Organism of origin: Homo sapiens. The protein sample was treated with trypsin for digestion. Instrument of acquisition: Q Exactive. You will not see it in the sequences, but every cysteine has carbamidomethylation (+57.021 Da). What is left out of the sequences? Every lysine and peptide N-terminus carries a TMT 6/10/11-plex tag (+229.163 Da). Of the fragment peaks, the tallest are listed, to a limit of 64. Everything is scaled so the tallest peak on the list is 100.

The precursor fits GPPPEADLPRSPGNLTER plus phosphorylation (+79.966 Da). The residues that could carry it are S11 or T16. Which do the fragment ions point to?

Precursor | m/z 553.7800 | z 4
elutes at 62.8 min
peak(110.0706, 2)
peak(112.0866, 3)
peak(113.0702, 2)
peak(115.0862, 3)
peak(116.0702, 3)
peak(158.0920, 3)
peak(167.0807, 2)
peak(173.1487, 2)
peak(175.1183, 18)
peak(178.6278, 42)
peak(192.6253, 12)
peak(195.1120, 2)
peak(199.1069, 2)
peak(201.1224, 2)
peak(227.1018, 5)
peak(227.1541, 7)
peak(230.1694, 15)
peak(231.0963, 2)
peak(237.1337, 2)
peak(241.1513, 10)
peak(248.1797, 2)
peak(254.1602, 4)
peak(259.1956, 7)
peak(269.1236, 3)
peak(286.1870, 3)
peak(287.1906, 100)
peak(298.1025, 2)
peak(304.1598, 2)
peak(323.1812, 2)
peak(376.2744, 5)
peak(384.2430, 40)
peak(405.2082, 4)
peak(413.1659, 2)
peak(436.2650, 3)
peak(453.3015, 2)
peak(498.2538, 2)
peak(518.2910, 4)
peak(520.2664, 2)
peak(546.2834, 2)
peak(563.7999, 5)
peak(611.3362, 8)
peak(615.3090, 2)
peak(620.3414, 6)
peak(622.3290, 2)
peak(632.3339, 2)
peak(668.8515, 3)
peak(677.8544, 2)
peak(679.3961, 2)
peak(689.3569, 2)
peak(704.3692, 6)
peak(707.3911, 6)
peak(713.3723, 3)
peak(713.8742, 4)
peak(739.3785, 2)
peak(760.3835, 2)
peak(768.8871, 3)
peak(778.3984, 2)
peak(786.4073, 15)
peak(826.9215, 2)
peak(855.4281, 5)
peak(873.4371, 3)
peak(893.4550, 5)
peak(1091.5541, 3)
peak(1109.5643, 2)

It is on S11, making the peptide GPPPEADLPRS[Phospho]PGNLTER. y3 at 405.2082, y4 at 518.2910 and y7 at 786.4073: consistent with S11, not with T16.

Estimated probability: 99%
Peak identities: 112.0866 (immonium R-NH3), 158.0920 (y1-NH3), 175.1183 (y1), 195.1120 (int. PP), 199.1069 (int. PE-CO), 227.1018 (int. PE), 230.1694 (whole tag), 231.0963 (int. TE), 254.1602 (int. PR), 259.1956 (a1), 269.1236 (int. PGN), 287.1906 (b1), 304.1598 (y2), 384.2430 (b2), 405.2082 (y3), 413.1659 (int. PEAD), 453.3015 (a3), 518.2910 (y4), 611.3362 (y11-H3PO4++), 615.3090 (y5-NH3), 632.3339 (y5), 668.8515 (y12-H3PO4++), 679.3961 (a5), 689.3569 (y6), 704.3692 (y13-H3PO4++), 707.3911 (b5), 768.8871 (y14-H3PO4++), 786.4073 (y7), 855.4281 (y8-H3PO4), 893.4550 (b7)